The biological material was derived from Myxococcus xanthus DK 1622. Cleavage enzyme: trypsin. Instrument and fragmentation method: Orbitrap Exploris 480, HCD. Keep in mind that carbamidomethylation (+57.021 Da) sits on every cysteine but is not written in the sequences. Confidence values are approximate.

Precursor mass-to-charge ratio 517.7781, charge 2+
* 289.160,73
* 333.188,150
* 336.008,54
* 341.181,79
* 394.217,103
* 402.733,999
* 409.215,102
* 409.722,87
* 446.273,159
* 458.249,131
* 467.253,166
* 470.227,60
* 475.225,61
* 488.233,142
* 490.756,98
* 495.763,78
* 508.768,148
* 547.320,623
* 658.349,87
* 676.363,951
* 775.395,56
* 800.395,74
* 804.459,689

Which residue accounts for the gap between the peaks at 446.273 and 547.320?
Subtraction gives 101.047, which matches the residue mass of threonine (T) (101.048).

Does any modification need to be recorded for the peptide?
None.

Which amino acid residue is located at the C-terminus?
That is arginine (R).

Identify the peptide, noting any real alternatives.
1. TEKETLASR [0.99]

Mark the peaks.
y3 (333.188); b3-H2O (341.181); y7-NH3++ (394.217); y7++ (402.733); y4 (446.273); y8-H2O++ (458.249); y8++ (467.253); b4-H2O (470.227); b4 (488.233); precursor-H2O++ (508.768); y5 (547.320); y6-H2O (658.349); y6 (676.363); y7 (804.459)

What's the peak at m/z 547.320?
Assignment for m/z 547.320: y5, i.e. the last 5 residues (TLASR), charge 1+.